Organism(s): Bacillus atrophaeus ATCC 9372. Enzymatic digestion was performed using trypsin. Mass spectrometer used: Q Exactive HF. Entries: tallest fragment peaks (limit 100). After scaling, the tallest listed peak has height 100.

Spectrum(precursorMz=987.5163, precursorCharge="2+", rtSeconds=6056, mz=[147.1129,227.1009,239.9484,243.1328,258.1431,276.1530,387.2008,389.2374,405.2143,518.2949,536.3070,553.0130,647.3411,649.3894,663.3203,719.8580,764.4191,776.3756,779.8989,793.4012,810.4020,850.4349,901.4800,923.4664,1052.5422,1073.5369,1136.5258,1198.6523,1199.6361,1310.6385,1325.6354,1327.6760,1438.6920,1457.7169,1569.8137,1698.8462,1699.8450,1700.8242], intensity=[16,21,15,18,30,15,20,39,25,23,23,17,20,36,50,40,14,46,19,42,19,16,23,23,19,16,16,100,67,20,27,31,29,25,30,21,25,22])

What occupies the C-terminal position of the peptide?
K, lysine.

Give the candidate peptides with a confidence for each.
KFELEEPSLHDIFIEK
Confidence: 99%

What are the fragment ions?
147.11 y1 | 276.15 y2 | 389.24 y3 | 536.31 y4 | 649.39 y5 | 764.42 y6 | 901.48 y7 | 1198.65 y10 | 1327.68 y11 | 1569.81 y13 | 923.47 y15²⁺ | 405.21 b3 | 518.29 b4 | 647.34 b5 | 776.38 b6 | 1073.54 b9 | 1325.64 b11 | 663.32 b11²⁺ | 719.86 b12²⁺ | 793.40 b13²⁺ | 1698.85 b14 | 258.14 y2-H2O | 1310.64 y11-NH3 | 387.20 b3-H2O | 227.10 int(EP) | 243.13 int(EL) | 1699.85 b14+i

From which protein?
Na+-efflux ABC transporter (ATP-binding protein) (BATR1942_02570, A0ABM5LU78), residues 277 to 292.

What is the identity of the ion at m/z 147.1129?
Assignment for m/z 147.1129: y1, i.e. the last residue (K), charge 1+.